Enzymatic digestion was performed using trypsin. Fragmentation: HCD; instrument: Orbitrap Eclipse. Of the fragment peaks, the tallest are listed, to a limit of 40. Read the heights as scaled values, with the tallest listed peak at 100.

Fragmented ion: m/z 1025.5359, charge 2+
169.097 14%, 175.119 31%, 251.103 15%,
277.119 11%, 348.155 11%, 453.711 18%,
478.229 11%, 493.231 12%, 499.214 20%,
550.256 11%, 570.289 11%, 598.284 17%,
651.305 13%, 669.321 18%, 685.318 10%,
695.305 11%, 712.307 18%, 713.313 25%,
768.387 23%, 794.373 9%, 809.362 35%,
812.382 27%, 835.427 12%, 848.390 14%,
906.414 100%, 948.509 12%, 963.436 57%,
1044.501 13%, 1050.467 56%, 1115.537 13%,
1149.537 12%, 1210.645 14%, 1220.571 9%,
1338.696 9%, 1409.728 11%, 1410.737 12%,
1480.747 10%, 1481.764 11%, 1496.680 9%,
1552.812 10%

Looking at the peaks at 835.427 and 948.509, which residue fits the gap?
The gap amounts to 113.082; the matching residue is leucine or isoleucine (L/I) at residue mass 113.084.

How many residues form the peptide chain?
It contains 21 residues.

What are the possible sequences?
ADLQAAAAQYVLALTGSSSGR
Estimated confidence: 99%

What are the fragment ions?
- 175.119: y(1)
- 1210.645: y(12)
- 651.305: y(7)
- 948.509: y(10)
- 493.231: y(5)
- 835.427: y(9)
- 1410.737: y(14) M+1
- 550.256: y(6)
- 1409.728: y(14)
- 570.289: b(6)
- 1338.696: y(13)

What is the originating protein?
Protein HGH1 homolog (Hgh1, A0A3L7I2W2), residues 40 to 60; the same sequence is also encoded elsewhere (other genes: 1).

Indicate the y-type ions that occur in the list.
y1, y5, y6, y7, y9, y10, y12, y13 and y14.